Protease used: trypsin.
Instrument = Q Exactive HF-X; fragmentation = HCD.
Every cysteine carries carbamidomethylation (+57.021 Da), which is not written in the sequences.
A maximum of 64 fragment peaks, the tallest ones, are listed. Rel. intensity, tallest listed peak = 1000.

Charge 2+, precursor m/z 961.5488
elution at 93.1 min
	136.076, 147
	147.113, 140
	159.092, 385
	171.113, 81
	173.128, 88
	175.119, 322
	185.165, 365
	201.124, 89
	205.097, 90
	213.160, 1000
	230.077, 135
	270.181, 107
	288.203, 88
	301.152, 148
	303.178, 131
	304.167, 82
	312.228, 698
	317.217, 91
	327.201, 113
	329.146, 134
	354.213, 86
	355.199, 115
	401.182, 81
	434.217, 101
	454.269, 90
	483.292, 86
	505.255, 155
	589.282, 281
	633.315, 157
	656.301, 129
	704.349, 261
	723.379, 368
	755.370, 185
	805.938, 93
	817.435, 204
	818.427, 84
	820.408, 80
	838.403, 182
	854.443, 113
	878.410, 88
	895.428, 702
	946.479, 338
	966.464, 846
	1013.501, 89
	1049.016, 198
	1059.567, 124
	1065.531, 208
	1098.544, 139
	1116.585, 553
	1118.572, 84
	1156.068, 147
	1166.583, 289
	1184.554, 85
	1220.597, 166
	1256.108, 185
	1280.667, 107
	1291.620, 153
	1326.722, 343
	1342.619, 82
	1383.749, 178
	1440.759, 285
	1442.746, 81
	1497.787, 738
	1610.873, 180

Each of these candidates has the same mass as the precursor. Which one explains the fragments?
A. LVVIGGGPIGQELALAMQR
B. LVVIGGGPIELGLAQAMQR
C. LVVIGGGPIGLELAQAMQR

Choice C (LVVIGGGPIGLELAQAMQR). Totals of matched b and y ions: 14 for A, 16 for B and 18 for C.

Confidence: 0.99
Assigned peaks:
175.119 → y1
303.178 → y2
434.217 → y3
505.255 → y4
633.315 → y5
704.349 → y6
817.435 → y7
946.479 → y8
1059.567 → y9
1116.585 → y10
1326.722 → y12
1383.749 → y13
1440.759 → y14
1497.787 → y15
1610.873 → y16
805.938 → y16++
213.160 → b2
312.228 → b3
185.165 → a2
171.113 → internal IG
270.181 → internal VIG
327.201 → internal VIGG